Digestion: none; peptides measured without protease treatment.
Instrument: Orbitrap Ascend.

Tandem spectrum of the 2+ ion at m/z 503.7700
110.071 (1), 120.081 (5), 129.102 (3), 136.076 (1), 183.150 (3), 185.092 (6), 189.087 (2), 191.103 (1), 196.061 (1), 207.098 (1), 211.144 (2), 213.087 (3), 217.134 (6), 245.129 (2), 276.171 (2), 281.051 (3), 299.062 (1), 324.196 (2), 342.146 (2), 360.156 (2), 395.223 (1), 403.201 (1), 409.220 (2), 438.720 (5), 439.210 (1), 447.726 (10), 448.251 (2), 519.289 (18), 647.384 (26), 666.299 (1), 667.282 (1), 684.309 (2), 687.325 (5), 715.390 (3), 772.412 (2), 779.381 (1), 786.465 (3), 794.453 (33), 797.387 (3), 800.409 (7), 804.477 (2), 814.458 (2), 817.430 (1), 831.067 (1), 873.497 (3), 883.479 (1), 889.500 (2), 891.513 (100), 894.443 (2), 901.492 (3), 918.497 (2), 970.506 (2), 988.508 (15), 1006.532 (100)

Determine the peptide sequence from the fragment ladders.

With a charge of 2+, the precursor at m/z 503.7700 amounts to 1005.525 Da as a neutral molecule.

In the y series, reading runs from the C-terminus and begins at water plus a proton (19.018):
y 448.251: +429.233 = a stretch of undetermined residues
y 519.289: +71.038 = A
y 647.384: +128.095 = K
y 794.453: +147.069 = F
y 891.513: +97.060 = P
Delta (MH+ - last y): 115.02 = D

b series, N-terminal residue first, counted from a proton (1.007):
b2 213.087: +212.080 = possibly D + P (order not shown)
b3 360.156: +147.069 = F
b 715.390: +355.234 = a stretch of undetermined residues
b 814.458: +99.068 = V
b 901.492: +87.034 = S
Interval from the last b ion to the full peptide (MH+ less H2O): 87.03 = S

Between the cleavages of b 715.390 and y 448.251, by the precursor mass: 156.10 = R

Matched peptide: DPFKARVSS. Calculated mass: 1005.524 Da.

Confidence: 99%
Labelled peaks:
120.081: immonium F
185.092: a2
213.087: b2
217.134: internal PF-28
245.129: internal PF
276.171: internal FK
324.196: y6^2+
342.146: b3-18
360.156: b3
448.251: y4
519.289: y5
647.384: y6
715.390: b6
786.465: a7
794.453: y7
814.458: b7
873.497: y8-18
883.479: b8-18
891.513: y8
901.492: b8
1006.532: p
Likely co-fragmented peptide: LPLQNNHTA [z=2] - y2 191.103, b2 211.144, y6 684.309, y7 797.387, b7 817.430, y8 894.443